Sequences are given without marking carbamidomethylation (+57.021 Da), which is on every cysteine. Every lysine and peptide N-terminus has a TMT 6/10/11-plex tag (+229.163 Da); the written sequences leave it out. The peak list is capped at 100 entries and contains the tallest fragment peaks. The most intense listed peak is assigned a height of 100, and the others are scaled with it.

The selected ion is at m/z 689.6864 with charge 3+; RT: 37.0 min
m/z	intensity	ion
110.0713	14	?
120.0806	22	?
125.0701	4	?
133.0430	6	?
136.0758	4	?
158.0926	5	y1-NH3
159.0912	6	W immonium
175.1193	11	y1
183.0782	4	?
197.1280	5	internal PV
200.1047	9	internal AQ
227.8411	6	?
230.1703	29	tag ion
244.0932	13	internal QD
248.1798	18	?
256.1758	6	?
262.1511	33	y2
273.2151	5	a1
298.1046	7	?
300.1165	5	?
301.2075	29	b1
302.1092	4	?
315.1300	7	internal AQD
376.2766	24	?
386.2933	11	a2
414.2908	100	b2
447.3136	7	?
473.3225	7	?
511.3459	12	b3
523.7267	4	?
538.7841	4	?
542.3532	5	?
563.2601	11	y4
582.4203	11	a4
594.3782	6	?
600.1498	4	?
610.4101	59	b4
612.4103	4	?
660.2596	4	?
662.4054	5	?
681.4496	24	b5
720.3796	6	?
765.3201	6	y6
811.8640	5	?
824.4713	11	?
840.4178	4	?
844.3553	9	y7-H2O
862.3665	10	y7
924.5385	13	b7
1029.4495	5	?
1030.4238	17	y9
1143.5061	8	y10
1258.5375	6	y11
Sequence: AIPVAQDLN(-nh3)APSDWDSR
Confidence in the match: possible, 40%
Observed mass: 2066.037 Da

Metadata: The sample under study is from Homo sapiens. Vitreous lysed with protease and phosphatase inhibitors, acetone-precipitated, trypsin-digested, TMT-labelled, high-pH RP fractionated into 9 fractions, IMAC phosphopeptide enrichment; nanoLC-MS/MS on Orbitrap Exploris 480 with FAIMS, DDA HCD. Conditions of this sample: material: vitreous humor. Proteins were digested with trypsin. Run on Orbitrap Exploris 480, fragmented with HCD.